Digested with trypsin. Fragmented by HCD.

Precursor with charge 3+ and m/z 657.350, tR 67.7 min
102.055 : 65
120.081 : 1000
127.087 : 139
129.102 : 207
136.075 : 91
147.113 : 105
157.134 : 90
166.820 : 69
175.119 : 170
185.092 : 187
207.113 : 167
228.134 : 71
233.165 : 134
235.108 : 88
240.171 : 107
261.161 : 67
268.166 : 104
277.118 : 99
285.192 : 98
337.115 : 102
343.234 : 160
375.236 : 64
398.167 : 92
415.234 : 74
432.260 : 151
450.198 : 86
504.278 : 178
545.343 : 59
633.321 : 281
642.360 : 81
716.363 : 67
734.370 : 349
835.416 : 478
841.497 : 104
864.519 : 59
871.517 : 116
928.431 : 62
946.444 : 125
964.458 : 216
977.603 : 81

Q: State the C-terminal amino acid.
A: Arginine (R).

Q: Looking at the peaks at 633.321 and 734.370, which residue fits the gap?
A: Observed 101.049, residue mass 101.048, matched to threonine (T).

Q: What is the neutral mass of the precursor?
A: A neutral mass of 1969.028 Da follows from (m/z − 1.00728) × 3.

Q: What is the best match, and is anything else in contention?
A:
* [Carbamyl]-KLFIGGLSFETTEESLR	99%

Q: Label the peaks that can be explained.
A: 120.081 immonium F, 835.416 y7, 734.370 y6, 633.321 y5, 964.458 y8, 504.278 y4, 175.119 y1, 207.113 int(SF-CO), 432.260 b3, 233.165 int(LF-CO), 946.444 y8-H2O, 268.166 b2-NH3, 841.497 b8-H2O, 277.118 int(FE), 285.192 b2, 235.108 int(SF), 642.360 b6-NH3, 415.234 b3-NH3, 228.134 int(IGG), 716.363 y6-H2O, 261.161 int(LF), 102.055 immonium E, 375.236 y3, 545.343 b4

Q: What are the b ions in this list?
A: b2, b3 and b4.

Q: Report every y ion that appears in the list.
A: y1, y3, y4, y5, y6, y7 and y8.